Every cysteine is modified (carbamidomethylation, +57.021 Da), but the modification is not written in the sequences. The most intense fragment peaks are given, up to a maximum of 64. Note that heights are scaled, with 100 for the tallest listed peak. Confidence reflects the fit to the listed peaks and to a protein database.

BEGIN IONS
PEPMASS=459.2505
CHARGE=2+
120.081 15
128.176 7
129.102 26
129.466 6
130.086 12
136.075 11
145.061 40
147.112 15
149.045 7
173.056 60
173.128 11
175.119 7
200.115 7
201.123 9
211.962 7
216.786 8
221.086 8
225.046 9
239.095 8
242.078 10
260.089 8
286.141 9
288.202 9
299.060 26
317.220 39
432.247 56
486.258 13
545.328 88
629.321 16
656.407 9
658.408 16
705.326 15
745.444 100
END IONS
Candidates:
- [Carbamyl]-ESLLDGIK - good, 90%
PTMs: carbamylation on the N-terminus; Formula: C39H68N10O15; Mass error: -0.1 ppm; Cleavages seen: 6 of 7; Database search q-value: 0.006; Order not fixed by the main ion series: G6-I7
Interpreted peaks: y7 (745.444), y5 (545.328), b1 (173.056), y4 (432.247), a1 (145.061), y3 (317.220), y1-H2O (129.102), y6 (658.408), y1 (147.112), b4 (486.258), y1-NH3 (130.086), SL-CO internal (173.128), b2-H2O (242.078), SL internal (201.123), LDG internal (286.141), b2 (260.089)

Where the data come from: Organisms in this study: Spodoptera frugiperda and Trichoplusia ni. Sample details: strain: High Five; material: cells; extract: tryptic peptides, high pH reversed-phase prefractionated; method: MaxQuant Andromeda peak list, HCD FTMS. The protease here was trypsin. Charge deconvolution was applied to those fragments whose charge was readable.